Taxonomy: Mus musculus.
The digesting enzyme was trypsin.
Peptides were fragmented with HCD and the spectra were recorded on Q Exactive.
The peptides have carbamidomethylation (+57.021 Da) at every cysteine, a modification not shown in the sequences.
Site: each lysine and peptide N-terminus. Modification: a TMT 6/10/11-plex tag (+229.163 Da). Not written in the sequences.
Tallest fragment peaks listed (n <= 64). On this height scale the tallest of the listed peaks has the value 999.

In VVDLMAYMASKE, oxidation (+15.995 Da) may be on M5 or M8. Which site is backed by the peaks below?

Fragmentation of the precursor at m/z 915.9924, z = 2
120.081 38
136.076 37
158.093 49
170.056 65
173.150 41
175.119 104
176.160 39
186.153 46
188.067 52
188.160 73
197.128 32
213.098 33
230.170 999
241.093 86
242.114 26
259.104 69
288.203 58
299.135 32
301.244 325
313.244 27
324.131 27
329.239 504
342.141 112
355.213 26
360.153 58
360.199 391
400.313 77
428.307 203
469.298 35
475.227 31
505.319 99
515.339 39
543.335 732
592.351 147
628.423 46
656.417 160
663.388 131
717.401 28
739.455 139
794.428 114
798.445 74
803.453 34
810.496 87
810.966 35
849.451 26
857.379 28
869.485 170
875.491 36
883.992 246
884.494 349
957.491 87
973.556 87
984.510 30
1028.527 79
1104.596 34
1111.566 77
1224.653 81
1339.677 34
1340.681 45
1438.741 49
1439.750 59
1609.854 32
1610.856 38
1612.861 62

The modification must be on M5, not on M8, to fit y5 at 794.428, y6 at 957.491 and y7 at 1028.527. Site = M5; peptide = VVDLM[Oxidation]AYMASKE.

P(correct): 0.99
Assignments:
  230.17 whole tag
  543.34 b3
  329.24 b1
  884.49 precursor-CH4SO++ 13C
  301.24 a1
  883.99 precursor-CH4SO++
  428.31 b2
  656.42 b4
  592.35 y3
  739.46 b5-CH4SO
  663.39 y4
  794.43 y5
  505.32 y2
  810.50 b6-CH4SO
  957.49 y6
  973.56 b7-CH4SO
  1224.65 y9-CH4SO
  1028.53 y7
  1111.57 y8-CH4SO
  400.31 a2
  1439.75 y11-CH4SO 13C
  1438.74 y11-CH4SO
  628.42 a4
  1340.68 y10-CH4SO 13C
  515.34 a3
  136.08 Imm-Y
  1104.60 b8-CH4SO
  1339.68 y10-CH4SO
  803.45 b5